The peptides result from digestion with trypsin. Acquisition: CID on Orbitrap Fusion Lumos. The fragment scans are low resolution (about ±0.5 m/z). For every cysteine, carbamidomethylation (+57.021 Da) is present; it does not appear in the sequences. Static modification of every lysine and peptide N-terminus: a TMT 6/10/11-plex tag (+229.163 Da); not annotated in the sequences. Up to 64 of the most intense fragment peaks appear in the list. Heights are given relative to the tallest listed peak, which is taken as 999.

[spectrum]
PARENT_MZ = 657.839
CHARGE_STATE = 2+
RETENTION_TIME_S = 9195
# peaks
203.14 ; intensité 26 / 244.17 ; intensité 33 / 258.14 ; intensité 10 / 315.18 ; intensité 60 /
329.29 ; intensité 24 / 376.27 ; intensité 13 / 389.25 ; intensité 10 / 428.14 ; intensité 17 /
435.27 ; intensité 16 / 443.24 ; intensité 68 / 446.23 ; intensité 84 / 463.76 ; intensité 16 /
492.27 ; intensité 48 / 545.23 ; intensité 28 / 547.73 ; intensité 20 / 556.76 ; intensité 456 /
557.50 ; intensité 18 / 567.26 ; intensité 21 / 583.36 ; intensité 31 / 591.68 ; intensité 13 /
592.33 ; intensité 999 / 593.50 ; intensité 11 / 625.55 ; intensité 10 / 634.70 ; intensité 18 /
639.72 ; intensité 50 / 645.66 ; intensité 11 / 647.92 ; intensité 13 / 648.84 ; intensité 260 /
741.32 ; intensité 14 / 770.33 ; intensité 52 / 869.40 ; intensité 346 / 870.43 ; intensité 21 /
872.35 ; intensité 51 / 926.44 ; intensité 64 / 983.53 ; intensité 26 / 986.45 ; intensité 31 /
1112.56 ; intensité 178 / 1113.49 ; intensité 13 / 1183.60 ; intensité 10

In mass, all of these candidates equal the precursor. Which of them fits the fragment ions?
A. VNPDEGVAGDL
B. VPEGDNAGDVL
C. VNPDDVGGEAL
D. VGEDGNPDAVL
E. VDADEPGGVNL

VNPDDVGGEAL, choice C.

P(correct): 0.99
Interpreted peaks:
* 203.14 = y2
* 315.18 = y3-NH3
* 329.29 = b1
* 443.24 = b2
* 446.23 = y5
* 545.23 = y6
* 648.84 = parent-H2O^2
* 770.33 = b5
* 869.40 = b6
* 870.43 = b6+i
* 872.35 = y9
* 926.44 = b7
* 983.53 = b8
* 986.45 = y10
* 1112.56 = b9
* 1113.49 = b9+i
* 1183.60 = b10